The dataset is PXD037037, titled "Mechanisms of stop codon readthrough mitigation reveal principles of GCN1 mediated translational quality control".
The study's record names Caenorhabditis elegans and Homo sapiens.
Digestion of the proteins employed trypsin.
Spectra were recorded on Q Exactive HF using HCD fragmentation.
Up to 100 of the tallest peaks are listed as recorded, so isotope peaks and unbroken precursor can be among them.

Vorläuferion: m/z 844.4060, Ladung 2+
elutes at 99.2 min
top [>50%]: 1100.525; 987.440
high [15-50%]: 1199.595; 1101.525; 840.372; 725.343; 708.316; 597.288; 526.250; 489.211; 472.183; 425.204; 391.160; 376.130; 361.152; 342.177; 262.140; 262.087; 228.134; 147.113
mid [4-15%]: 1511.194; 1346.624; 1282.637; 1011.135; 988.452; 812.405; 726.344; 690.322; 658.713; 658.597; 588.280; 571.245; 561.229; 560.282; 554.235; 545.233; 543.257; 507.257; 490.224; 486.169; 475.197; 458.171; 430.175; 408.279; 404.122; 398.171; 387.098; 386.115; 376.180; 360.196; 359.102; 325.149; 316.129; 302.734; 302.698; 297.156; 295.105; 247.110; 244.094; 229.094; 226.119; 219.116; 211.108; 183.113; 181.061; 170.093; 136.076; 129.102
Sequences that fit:
* LNNM(+15.99)VLFDQATYDK - firm
Chemical formula: C74H114N18O25S
Calculated mass: 1686.7923 Da
From protein: Small ribosomal subunit protein eS25 (rps-25, P52821)
Location: 40-53
Species: Caenorhabditis elegans
Precursor neutral mass: 1686.797 Da
Order taken from the database: L1-N2
Interpreted peaks:
129.102 → y1-H2O
136.076 → immonium Y
147.113 → y1
211.108 → b2-NH3
219.116 → int(M(+15.99)V-CO)
228.134 → b2
229.094 → int(NN)
244.094 → int(DQ)
247.110 → int(M(+15.99)V)
262.087 → int(NM(+15.99))
262.140 → y2
325.149 → b3-NH3
342.177 → b3
360.196 → int(M(+15.99)VL)
361.152 → int(NM(+15.99)V)
376.130 → int(NNM(+15.99))
391.160 → int(FDQ)
425.204 → y3
472.183 → b4-NH3
475.197 → int(NNM(+15.99)V)
489.211 → b4
526.250 → y4
560.282 → a5
588.280 → b5
597.288 → y5
708.316 → y6-NH3
725.343 → y6
726.344 → y6+i
812.405 → precursor-CH4SO²⁺
840.372 → y7
987.440 → y8
988.452 → y8+i
1100.525 → y9
1101.525 → y9+i
1199.595 → y10
1282.637 → y11-CH4SO
1346.624 → y11